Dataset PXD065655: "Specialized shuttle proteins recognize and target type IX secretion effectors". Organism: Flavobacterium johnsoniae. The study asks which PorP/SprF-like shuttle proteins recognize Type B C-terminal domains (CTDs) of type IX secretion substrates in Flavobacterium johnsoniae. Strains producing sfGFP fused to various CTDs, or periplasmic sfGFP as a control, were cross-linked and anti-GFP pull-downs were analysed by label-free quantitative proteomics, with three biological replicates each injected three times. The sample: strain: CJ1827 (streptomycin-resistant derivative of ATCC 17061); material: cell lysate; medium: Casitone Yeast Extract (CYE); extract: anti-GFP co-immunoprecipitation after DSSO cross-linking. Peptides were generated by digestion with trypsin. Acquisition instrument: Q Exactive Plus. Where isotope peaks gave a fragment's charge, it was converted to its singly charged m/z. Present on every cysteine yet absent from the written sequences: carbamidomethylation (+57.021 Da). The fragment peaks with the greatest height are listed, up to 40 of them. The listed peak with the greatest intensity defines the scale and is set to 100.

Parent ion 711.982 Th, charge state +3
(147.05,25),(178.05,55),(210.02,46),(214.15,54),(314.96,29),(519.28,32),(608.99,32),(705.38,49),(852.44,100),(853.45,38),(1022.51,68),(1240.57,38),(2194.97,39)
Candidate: M(+15.99)IM(+15.99)GEQATDSGEFSVGDTVK, 60%
Precursor neutral mass: 2132.924 Da
Annotation:
| m/z | ion |
|---|---|
| 519.28 | y5 |
| 705.38 | y7 |
| 852.44 | y8 |
| 1240.57 | y12 |